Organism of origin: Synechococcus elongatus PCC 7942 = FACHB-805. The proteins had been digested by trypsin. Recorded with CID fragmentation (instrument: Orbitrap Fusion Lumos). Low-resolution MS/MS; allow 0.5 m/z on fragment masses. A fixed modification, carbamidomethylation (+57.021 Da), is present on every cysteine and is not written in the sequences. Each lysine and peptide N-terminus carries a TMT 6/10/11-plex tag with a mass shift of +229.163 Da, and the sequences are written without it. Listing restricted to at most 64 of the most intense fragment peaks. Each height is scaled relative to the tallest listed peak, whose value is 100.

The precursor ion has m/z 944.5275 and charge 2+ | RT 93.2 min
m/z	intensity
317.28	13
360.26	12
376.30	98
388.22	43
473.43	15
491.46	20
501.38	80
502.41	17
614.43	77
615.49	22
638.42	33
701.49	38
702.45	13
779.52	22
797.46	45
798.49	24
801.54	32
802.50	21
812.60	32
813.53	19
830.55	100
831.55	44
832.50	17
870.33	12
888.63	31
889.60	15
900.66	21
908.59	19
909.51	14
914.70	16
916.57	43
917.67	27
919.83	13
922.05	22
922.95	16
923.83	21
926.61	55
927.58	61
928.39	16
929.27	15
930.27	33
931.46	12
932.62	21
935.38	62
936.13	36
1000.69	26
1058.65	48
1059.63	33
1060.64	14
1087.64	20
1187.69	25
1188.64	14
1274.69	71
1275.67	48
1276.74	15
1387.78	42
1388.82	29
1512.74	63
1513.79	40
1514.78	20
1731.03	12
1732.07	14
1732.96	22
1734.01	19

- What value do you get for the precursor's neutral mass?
  Result 1887.040 Da; calc: (m/z − 1.00728) × 2.

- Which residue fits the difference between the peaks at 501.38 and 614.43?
  A residue mass of 113.08, that of leucine or isoleucine (L/I), matches the observed gap of 113.05.

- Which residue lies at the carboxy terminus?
  It is lysine (K).

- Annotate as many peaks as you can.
  376.30 is y1+ +K | 491.46 is y2+ +D | 638.42 is y3+ +F | 801.54 is y4+ +Y | 888.63 is y5+ +S | 1058.65 is y7+ +LG | 1187.69 is y8+ +E | 1274.69 is y9+ +S | 1387.78 is y10+ +I | 317.28 is b1+ +S | 388.22 is b2+ +A | 501.38 is b3+ +I | 614.43 is b4+ +I | 701.49 is b5+ +S | 830.55 is b6+ +E | 1000.69 is b8+ +LG | 1087.64 is b9+ +S | 1512.74 is b12+ +YFD | 360.26 is a2+ | 935.38 is precursor-H2O++ | 502.41 is b3+ isotope | 615.49 is b4+ isotope | 702.45 is b5+ isotope | 802.50 is y4+ isotope | 831.55 is b6+ isotope | 889.60 is y5+ isotope | 1059.63 is y7+ isotope | 1188.64 is y8+ isotope | 1275.67 is y9+ isotope | 1388.82 is y10+ isotope | 1513.79 is b12+ isotope

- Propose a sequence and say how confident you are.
  SAIISELGSYFDK
How sure: 99%
Other contenders: none

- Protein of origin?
  C-phycocyanin beta subunit (cpcB1, P06539), residues 155 to 167 (not unique: other genes encoding it, 1).